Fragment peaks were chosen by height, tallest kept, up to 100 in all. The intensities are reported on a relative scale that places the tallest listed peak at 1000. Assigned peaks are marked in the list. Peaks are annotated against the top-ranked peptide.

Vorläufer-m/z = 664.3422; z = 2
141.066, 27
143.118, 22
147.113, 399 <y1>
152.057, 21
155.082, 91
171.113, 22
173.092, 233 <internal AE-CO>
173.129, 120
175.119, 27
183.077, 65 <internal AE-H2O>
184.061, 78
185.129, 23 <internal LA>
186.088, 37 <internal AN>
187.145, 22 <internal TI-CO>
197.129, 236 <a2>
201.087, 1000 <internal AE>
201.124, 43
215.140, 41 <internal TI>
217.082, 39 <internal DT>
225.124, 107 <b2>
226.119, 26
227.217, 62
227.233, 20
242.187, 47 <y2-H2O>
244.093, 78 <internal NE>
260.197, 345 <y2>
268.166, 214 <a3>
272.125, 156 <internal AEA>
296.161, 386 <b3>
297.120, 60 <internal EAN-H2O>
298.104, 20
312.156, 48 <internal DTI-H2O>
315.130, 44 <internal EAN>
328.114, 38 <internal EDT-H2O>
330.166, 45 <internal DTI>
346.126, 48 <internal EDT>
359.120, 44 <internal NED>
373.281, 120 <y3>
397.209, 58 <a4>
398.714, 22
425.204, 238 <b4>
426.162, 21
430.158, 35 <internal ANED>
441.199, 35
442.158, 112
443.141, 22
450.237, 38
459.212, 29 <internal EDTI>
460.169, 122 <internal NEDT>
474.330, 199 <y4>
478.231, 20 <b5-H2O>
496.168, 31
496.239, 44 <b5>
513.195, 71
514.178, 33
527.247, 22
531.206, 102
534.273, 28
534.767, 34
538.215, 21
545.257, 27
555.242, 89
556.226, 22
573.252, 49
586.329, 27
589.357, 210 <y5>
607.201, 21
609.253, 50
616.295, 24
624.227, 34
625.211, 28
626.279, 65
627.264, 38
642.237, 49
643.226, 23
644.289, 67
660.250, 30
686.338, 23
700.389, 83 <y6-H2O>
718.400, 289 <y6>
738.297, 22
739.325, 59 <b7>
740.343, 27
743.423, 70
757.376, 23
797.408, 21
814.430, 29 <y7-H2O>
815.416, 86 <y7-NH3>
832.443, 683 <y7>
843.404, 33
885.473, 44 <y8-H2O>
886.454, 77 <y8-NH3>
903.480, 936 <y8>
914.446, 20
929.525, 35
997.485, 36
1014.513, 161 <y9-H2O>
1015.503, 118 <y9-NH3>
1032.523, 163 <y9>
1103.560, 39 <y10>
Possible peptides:
  [-17.0265]-QLAEANEDTILK, probability 0.99
Modifications: cyclisation to pyroglutamate on the N-terminus
Intensity explained: 78%
Bond coverage: 10 of 11
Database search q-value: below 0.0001
Taxon: Danio rerio
Observed mass: 1326.670 Da
Order taken from the database: Q1-L2

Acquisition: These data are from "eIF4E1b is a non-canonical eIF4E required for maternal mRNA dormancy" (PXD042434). The sample was taken from Danio rerio. Protein cleavage by trypsin. Fragmentation | HCD.